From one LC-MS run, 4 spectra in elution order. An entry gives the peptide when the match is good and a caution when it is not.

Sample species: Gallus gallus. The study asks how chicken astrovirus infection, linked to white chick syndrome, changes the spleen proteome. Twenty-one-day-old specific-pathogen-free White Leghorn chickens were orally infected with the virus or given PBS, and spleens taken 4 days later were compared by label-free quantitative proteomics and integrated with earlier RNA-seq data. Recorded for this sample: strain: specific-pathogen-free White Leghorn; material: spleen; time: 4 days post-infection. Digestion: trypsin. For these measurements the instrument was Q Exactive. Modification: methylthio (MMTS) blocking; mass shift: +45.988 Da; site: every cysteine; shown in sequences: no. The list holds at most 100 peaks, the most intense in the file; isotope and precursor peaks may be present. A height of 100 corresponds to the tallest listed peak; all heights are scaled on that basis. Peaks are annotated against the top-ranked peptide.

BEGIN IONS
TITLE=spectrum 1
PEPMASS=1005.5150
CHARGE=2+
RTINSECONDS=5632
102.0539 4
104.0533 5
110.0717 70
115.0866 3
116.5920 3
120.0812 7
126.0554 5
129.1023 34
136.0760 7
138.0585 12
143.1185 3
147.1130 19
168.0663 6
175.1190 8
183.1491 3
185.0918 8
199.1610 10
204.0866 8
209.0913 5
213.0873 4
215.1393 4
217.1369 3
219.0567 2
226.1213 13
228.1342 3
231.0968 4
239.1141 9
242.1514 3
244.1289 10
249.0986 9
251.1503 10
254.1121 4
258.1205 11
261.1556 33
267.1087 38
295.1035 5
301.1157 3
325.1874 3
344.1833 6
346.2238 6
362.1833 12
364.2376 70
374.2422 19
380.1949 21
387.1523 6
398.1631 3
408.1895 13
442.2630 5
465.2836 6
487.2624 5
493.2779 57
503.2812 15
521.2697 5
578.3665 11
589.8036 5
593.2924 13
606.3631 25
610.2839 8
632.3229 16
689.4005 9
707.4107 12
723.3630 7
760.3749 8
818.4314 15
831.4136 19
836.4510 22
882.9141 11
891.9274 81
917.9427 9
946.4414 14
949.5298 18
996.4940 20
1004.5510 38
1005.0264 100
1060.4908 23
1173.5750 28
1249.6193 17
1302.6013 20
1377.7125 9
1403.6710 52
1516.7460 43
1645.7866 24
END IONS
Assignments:
* 102.0539 = E immonium
* 110.0717 = H immonium
* 129.1023 = y1-H2O
* 147.1130 = y1
* 213.0873 = int(TE-H2O)
* 215.1393 = int(LT)
* 228.1342 = int(LN)
* 231.0968 = int(TE)
* 239.1141 = int(HE-CO)
* 244.1289 = y2-NH3
* 249.0986 = int(HE-H2O)
* 251.1503 = int(LH)
* 261.1556 = y2
* 267.1087 = int(HE)
* 301.1157 = int(NDA)
* 344.1833 = int(ELT)
* 346.2238 = b3-H2O
* 362.1833 = int(LHE-H2O)
* 364.2376 = b3
* 374.2422 = y3
* 380.1949 = int(LHE)
* 387.1523 = int(QEE)
* 465.2836 = a4
* 493.2779 = b4
* 503.2812 = y4
* 578.3665 = a5
* 589.8036 = b10(2+)
* 606.3631 = b5
* 632.3229 = y5
* 689.4005 = b6-H2O
* 707.4107 = b6
* 760.3749 = y6
* 818.4314 = b7-H2O
* 831.4136 = y7
* 836.4510 = b7
* 882.9141 = y15-H2O(2+)
* 891.9274 = y15(2+)
* 946.4414 = y8
* 949.5298 = b8
* 996.4940 = precursor-NH3(2+)
* 1060.4908 = y9
* 1173.5750 = y10
* 1249.6193 = b11
* 1302.6013 = y11
* 1377.7125 = b12
* 1403.6710 = y12
* 1516.7460 = y13
* 1645.7866 = y14
Rank 1: ILHELTELNDAQEELNK selected as M+1 - secure
Intensity explained: 74% | Bond coverage: 15 of 16 | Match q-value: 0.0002 | Measured neutral mass: 2009.015 Da (M+1 peak)

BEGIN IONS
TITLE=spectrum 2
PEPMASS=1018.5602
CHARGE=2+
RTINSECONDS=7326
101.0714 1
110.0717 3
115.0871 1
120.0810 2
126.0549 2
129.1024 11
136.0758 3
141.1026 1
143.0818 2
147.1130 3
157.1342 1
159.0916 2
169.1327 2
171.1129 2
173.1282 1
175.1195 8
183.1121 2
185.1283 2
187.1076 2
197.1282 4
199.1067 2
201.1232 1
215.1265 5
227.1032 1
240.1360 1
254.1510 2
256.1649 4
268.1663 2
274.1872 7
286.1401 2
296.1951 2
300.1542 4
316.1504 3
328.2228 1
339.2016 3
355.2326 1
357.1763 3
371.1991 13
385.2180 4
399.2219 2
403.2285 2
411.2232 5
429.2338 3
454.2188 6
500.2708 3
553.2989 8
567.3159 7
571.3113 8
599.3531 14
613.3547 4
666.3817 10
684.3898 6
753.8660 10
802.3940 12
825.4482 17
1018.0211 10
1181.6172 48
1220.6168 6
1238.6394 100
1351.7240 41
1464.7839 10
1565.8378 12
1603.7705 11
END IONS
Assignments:
* 115.0871 = a2
* 143.0818 = b2
* 157.1342 = int(AL-CO)
* 169.1327 = int(PV-CO)
* 171.1129 = int(LG)
* 173.1282 = int(VT-CO)
* 175.1195 = y1
* 183.1121 = int(VT-H2O)
* 185.1283 = int(AL)
* 197.1282 = int(PV)
* 199.1067 = int(PT)
* 201.1232 = int(VT)
* 227.1032 = int(PE)
* 256.1649 = b3
* 268.1663 = int(LGP)
* 274.1872 = y2
* 300.1542 = int(ALD)
* 316.1504 = int(DVT)
* 328.2228 = int(TLL)
* 357.1763 = int(PTGT)
* 371.1991 = b4
* 385.2180 = y3-H2O
* 399.2219 = int(ALDV)
* 403.2285 = y3
* 429.2338 = int(LDVT)
* 553.2989 = b6-H2O
* 571.3113 = b6
* 599.3531 = y5
* 666.3817 = b7-H2O
* 684.3898 = b7
* 825.4482 = y7
* 1181.6172 = y11
* 1220.6168 = y12-H2O
* 1238.6394 = y12
* 1351.7240 = y13
* 1565.8378 = y15
Rank 1: AALDVTLLGPTGTPEPVEVR selected as M+1 - secure
Intensity explained: 74% | Bond coverage: 13 of 19 | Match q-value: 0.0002 | Measured neutral mass: 2035.106 Da (M+1 peak)

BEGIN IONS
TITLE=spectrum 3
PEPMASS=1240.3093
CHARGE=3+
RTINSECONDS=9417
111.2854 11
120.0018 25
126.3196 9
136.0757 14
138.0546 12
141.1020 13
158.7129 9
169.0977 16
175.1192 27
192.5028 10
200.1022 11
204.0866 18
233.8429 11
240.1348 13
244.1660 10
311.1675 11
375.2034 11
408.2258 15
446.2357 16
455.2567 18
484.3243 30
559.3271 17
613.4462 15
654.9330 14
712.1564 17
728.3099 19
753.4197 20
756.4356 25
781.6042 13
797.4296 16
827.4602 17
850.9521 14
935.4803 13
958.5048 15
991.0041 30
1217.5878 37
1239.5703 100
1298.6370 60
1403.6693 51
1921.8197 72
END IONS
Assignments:
* 175.1192 = y1
* 200.1022 = b2
* 240.1348 = int(APA)
* 311.1675 = int(APAA)
* 455.2567 = b5
* 484.3243 = y4
* 753.4197 = b8
* 756.4356 = y7
* 827.4602 = y8
* 958.5048 = y9
* 991.0041 = y21(2+)
* 1217.5878 = y12
* 1403.6693 = y14
Rank 1: AQAALQAVN(+0.98)SVQSGNLALPAPAAAVDAGMAMAGQSPVLR selected as M+1 - outside chance; or AQAALQAVNSVQSGN(+0.98)LALPAPAAAVDAGMAMAGQSPVLR selected as M+1 - outside chance; or AQAALQAVNSVQSGNLALPAPAAAVDAGMAMAGQSPVLR selected as M+2 - outside chance; or AQAALQAVNSVQ(+0.98)SGNLALPAPAAAVDAGMAMAGQSPVLR selected as M+1 - outside chance
Measured neutral mass: 3717.906 Da (M+1 peak)

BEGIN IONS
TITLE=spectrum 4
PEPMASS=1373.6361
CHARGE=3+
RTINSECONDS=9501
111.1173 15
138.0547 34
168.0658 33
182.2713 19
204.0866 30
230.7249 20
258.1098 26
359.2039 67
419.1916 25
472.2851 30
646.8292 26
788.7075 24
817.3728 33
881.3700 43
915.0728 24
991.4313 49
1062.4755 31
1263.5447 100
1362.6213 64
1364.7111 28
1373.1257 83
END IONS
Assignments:
* 359.2039 = y3
* 817.3728 = y8
* 881.3700 = b7
* 991.4313 = y10
* 1062.4755 = y11
* 1263.5447 = y13
* 1362.6213 = y14
Rank 1: MYTDIQEPMLNAAQEQFGGNPFASLVSNASSGGESQPSR selected as M+3 - uncertain
Measured neutral mass: 4117.886 Da (M+3 peak)